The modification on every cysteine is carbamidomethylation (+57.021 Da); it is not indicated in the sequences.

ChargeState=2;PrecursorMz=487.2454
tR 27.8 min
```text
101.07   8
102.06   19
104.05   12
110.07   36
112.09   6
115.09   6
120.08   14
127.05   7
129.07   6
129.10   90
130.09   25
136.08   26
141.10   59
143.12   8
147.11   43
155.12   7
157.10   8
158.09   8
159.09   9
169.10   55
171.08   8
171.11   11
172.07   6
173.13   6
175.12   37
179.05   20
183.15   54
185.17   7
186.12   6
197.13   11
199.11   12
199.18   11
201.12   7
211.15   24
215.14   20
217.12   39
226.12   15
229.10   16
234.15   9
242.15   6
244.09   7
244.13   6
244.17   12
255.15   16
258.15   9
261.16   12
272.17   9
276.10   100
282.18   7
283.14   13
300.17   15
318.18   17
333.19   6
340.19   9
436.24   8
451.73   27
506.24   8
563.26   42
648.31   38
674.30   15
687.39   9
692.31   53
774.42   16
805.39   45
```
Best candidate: APLEGGMGNK (99%)
Elemental formula: C40H68N12O14S; Calculated monoisotopic mass: 972.4699 Da; Precursor mass error: +6.5 ppm; Explained intensity: 44%; Bond coverage: 8 of 9; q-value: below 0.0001; Organism: Candida albicans; Precursor neutral mass: 972.476 Da; Order taken from the database: G6-M7
Fragment matches:
  102.06 imm. E
  104.05 imm. M
  129.10 y1-H2O
  130.09 y1-NH3
  141.10 a2
  147.11 y1
  169.10 b2
  244.09 int(EGG)
  244.13 y2-NH3
  261.16 y2
  282.18 b3
  300.17 y3-H2O
  318.18 y3
  340.19 int(PLE)
  451.73 y9++
  506.24 y5
  563.26 y6
  674.30 y7-H2O
  692.31 y7
  805.39 y8

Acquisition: Organism(s): Candida albicans. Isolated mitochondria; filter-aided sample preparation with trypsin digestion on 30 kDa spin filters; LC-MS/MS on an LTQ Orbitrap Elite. Recorded for this sample: material: isolated mitochondria; extract: FASP trypsin digest. The protease used was trypsin. MS/MS on LTQ Orbitrap Elite, fragmentation by HCD.